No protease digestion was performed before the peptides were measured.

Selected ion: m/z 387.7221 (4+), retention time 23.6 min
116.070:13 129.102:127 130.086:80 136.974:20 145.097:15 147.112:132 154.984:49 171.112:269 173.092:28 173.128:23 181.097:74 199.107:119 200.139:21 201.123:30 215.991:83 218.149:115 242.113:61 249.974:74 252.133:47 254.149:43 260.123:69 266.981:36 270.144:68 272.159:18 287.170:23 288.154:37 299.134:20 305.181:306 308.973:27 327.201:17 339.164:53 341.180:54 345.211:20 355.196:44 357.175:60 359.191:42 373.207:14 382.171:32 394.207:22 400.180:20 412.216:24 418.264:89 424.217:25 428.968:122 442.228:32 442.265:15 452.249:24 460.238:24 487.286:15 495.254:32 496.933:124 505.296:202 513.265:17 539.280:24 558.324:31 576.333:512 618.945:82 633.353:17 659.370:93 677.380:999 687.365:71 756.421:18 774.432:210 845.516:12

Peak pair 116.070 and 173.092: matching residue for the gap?
gap=57.022; residue=glycine (G); residue mass=57.021

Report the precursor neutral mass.
1546.859 Da, obtained as 4 × (m/z − 1.00728).

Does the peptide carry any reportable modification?
No, none.

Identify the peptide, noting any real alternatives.
PPGARPLKSRDSLGP
Assignment confidence: 0.95
Alternative assignments: none

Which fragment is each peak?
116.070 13 y1
129.102 127 unassigned
130.086 80 unassigned
136.974 20 unassigned
145.097 15 unassigned
147.112 132 unassigned
154.984 49 unassigned
171.112 269 unassigned
173.092 28 y2
173.128 23 unassigned
181.097 74 unassigned
199.107 119 unassigned
200.139 21 unassigned
201.123 30 unassigned
215.991 83 unassigned
218.149 115 unassigned
242.113 61 unassigned
249.974 74 unassigned
252.133 47 b3
254.149 43 unassigned
260.123 69 unassigned
266.981 36 unassigned
270.144 68 unassigned
272.159 18 unassigned
287.170 23 unassigned
288.154 37 unassigned
299.134 20 unassigned
305.181 306 unassigned
308.973 27 unassigned
327.201 17 unassigned
339.164 53 unassigned
341.180 54 unassigned
345.211 20 b7^2
355.196 44 y4-H2O
357.175 60 unassigned
359.191 42 unassigned
373.207 14 y4
382.171 32 unassigned
394.207 22 unassigned
400.180 20 unassigned
412.216 24 unassigned
418.264 89 unassigned
424.217 25 unassigned
428.968 122 unassigned
442.228 32 unassigned
442.265 15 unassigned
452.249 24 unassigned
460.238 24 unassigned
487.286 15 unassigned
495.254 32 unassigned
496.933 124 unassigned
505.296 202 unassigned
513.265 17 unassigned
539.280 24 unassigned
558.324 31 unassigned
576.333 512 unassigned
618.945 82 unassigned
633.353 17 unassigned
659.370 93 unassigned
677.380 999 y13^2
687.365 71 unassigned
756.421 18 unassigned
774.432 210 precursor^2
845.516 12 unassigned

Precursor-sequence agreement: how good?
We calculate m/z 387.7218, so the error is +0.9 ppm.

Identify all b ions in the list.
b3 and b7.